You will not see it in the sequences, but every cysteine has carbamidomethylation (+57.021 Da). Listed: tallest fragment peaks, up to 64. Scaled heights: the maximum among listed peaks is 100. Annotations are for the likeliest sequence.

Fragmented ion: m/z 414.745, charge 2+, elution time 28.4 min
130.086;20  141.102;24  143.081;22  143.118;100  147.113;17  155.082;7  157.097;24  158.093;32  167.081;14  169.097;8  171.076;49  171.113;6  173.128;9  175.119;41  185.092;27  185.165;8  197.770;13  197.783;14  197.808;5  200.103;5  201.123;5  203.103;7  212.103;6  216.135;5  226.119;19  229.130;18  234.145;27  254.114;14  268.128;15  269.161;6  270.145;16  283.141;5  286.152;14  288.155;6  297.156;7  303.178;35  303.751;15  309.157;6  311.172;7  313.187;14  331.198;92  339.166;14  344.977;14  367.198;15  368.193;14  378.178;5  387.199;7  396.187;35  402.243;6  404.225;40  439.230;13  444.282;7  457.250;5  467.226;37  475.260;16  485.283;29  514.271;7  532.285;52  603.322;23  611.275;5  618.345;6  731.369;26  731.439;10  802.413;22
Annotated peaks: 147.113 -> y1 | 234.145 -> y2 | 331.198 -> y3 | 444.282 -> y4 | 185.092 -> b2 | 130.086 -> y1-NH3 | 216.135 -> y2-H2O | 313.187 -> y3-H2O | 167.081 -> b2-H2O | 254.114 -> b3-H2O | 367.198 -> b4-H2O | 157.097 -> a2 | 270.145 -> internal SSI-H2O | 288.155 -> internal SSI
Candidate sequences:
1. PSSILPSK	high
Mods: none
Calculated monoisotopic mass: 827.4753 Da
From protein: Microtubule-associated protein (MAP4, A0A3Q2LJQ0)
Location: 1831-1838
Organism: Equus caballus
Neutral mass: 827.475 Da
Residues whose order the peaks leave open: P1-S2, S3-I4

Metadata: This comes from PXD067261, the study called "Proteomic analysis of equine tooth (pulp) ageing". Sample species: Equus caballus. Label-free proteomics of horse cheek tooth dental pulp to characterise protein changes with ageing and dental disease. Teeth came from mature adult, old healthy and diseased (apical infection) horses, with old healthy teeth as age-matched controls for disease. The sample: material: dental pulp of cheek tooth; extract: guanidine hydrochloride extract. Peptides were produced with trypsin as the protease. Instrument = Q Exactive HF.